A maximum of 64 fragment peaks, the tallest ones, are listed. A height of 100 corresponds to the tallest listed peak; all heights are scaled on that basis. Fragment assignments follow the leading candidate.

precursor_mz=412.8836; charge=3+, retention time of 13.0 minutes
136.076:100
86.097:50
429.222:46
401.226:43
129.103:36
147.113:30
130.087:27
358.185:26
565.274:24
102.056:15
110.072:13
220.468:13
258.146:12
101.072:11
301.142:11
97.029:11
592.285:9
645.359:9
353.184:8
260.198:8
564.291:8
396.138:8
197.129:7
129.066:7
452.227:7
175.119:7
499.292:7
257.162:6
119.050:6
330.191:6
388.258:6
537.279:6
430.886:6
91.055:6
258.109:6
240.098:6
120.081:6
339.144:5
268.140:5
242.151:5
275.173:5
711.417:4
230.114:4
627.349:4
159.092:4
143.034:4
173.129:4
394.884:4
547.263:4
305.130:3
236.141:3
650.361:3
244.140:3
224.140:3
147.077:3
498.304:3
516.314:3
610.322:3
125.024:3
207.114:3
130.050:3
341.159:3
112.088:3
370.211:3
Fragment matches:
mz,ion
147.113,y1 +K
275.173,y2 +Q
388.258,y3 +L
516.314,y4 +Q
645.359,y5 +E
244.140,b2 +RS
358.185,b3 +N
429.222,b4 +A
592.285,b5 +Y
129.103,y1-H2O
130.087,y1-NH3
257.162,y2-H2O
258.146,y2-NH3
498.304,y4-H2O
499.292,y4-NH3
627.349,y5-H2O
341.159,b3-NH3
330.191,a3
401.226,a4
564.291,a5
230.114,int EQ-CO
240.098,int EQ-H2O
242.151,int QL
258.109,int EQ
370.211,int QLQ
86.097,Imm-L/I
101.072,Imm-Q
102.056,Imm-E
112.088,Imm-R-NH3
136.076,Imm-Y
Potential peptides:
* RSNAYEQLQK [99%]
PTMs: none
Molecular formula: C52H85N17O18
Error: +2.5 ppm
Share of listed intensity explained: 70%
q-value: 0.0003
Protein match: Tetratricopeptide repeat protein, putative (PF3D7_1241900, Q8I510)
Location: 581-590
Protein's organism: Plasmodium falciparum
Stretches of unproven order: R1-S2

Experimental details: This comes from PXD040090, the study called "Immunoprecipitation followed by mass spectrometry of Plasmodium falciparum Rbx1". The sample analysed here came from Plasmodium falciparum 3D7. Sample conditions: genotype: episomal PfRbx1-myc expression; treatment: Myc-Trap immunoprecipitation; extract: anti-Myc immunoprecipitate eluate. enzyme=trypsin. Fragmentation by HCD; spectra measured on Q Exactive HF.